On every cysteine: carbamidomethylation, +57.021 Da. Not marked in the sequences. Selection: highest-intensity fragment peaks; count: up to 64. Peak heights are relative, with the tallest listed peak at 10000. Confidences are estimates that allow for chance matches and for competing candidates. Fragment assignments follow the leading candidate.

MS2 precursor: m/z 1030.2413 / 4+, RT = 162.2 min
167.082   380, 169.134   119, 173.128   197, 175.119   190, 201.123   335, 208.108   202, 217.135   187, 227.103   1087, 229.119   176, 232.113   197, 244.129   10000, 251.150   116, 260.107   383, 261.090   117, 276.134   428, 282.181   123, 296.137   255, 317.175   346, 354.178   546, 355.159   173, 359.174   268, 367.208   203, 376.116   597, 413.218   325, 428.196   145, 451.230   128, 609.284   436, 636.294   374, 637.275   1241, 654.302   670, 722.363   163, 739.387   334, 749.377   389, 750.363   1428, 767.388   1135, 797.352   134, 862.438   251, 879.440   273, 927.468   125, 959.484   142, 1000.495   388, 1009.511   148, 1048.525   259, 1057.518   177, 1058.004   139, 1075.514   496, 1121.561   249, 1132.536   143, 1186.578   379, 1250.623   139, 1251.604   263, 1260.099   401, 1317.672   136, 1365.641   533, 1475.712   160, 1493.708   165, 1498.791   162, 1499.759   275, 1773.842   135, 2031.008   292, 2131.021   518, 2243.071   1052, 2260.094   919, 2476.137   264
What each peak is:
| m/z | ion |
|---|---|
| 244.129 | y2 |
| 1365.641 | y12 |
| 260.107 | b2 |
| 359.174 | b3 |
| 654.302 | b6 |
| 767.388 | b7 |
| 2260.094 | b20 |
| 227.103 | y2-NH3 |
| 354.178 | y3-H2O |
| 355.159 | y3-NH3 |
| 428.196 | b4-H2O |
| 636.294 | b6-H2O |
| 637.275 | b6-NH3 |
| 749.377 | b7-H2O |
| 750.363 | b7-NH3 |
| 1317.672 | b12-H2O |
| 1000.495 | b18-NH3^2 |
| 1057.518 | b19-H2O^2 |
| 1058.004 | b19-NH3^2 |
| 2243.071 | b20-NH3 |
| 232.113 | a2 |
| 173.128 | internal SI-CO |
| 201.123 | internal SI |
| 229.119 | internal DL |
| 251.150 | internal HL |
| 261.090 | internal ME |
| 276.134 | internal FQ |
| 282.181 | internal PLA |
| 296.137 | internal SAH |
| 376.116 | internal MED |
Best candidate: QMVSAHLPLAWTHSSQLEDQKFMSIMEDLASSFQPQ - tentative

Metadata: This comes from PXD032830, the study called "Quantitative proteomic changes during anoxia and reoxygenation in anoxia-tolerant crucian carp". The proteins underwent trypsin digestion. Spectra from Q Exactive.